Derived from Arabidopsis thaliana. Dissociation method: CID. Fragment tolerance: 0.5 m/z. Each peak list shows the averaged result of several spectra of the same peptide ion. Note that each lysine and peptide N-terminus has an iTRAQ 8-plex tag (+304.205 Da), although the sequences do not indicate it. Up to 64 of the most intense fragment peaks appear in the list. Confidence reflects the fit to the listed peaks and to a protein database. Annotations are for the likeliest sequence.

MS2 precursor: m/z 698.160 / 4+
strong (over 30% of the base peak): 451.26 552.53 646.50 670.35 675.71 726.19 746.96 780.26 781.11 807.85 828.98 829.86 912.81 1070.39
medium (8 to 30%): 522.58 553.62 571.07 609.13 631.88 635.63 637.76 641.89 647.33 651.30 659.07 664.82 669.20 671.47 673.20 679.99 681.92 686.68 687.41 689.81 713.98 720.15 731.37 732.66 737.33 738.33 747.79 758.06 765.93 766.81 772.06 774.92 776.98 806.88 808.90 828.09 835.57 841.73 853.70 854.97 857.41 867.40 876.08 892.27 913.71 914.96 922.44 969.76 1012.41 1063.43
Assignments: [(807.85, "b10++"), (552.53, "y2"), (451.26, "y1"), (912.81, "b12++"), (1070.39, "b15++"), (670.35, "y9++"), (726.19, "b9++"), (669.20, "b8++"), (651.30, "y3"), (553.62, "y2 isotope"), (841.73, "y12++")]
Putative peptide: KSGGLGDLNYPLISDVTK (0.98)
Modifications: only the fixed ones
Formula: C104[13C]21H209N30[15N]3O37
Bonds covered: 8 of 17
Taxon: Arabidopsis thaliana
Stretches of unproven order: K1-G6, D7-L8, P11-L12, I13-D15